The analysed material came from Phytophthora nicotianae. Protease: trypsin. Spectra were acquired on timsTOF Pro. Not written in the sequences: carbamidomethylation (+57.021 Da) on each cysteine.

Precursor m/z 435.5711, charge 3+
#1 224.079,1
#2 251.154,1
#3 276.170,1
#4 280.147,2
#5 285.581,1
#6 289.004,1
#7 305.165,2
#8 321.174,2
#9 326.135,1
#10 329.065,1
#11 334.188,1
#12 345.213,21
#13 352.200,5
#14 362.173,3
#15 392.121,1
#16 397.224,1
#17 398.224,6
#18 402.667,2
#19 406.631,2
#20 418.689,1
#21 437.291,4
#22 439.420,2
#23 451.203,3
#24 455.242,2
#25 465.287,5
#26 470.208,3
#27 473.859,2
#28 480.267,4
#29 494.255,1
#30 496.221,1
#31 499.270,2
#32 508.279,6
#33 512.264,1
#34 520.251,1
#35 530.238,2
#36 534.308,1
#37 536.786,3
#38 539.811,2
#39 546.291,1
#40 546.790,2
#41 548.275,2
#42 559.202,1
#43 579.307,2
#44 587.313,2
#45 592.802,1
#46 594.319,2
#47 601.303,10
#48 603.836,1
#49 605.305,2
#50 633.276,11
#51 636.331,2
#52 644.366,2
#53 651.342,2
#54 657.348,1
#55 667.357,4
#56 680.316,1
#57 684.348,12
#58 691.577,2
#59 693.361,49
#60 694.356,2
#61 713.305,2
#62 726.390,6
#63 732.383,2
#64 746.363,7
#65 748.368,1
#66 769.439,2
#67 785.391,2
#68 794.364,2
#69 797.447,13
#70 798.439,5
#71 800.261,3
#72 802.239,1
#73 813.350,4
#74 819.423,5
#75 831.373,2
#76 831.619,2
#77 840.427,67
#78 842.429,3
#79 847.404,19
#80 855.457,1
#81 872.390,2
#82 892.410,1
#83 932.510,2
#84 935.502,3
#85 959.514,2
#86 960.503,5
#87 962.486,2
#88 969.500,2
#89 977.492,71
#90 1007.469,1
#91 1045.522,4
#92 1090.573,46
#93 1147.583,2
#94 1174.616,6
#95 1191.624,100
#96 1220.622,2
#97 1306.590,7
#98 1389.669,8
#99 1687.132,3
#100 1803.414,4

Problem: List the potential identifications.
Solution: LTIHFGGAYPTK
Probability correct: 99%

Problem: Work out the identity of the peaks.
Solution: 334.19 internal TIH-H2O, 345.21 y3+, 352.20 internal TIH, 362.17 internal YPT, 437.29 a4+, 455.24 internal IHFG, 465.29 b4+, 499.27 internal TIHF, 508.28 y4+, 536.79 y10-H2O++, 579.31 y5+, 587.31 y11-H2O++, 636.33 y6+, 693.36 y7+, 726.39 b7+, 840.43 y8+, 960.50 b9+, 977.49 y9+, 1090.57 y10+, 1191.62 y11+

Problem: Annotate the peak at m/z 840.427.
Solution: That's y8+ at m/z 840.427, in other words the last 8 residues (FGGAYPTK), charge 1+.

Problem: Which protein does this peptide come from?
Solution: Xaa-Pro dipeptidyl-peptidase C-terminal domain-containing protein (AM588_10001693, A0A0W8CVK5), residues 675 to 686; number of other genes with the same peptide: 3.

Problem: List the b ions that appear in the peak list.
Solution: b4, b7 and b9.

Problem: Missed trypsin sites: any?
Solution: None present.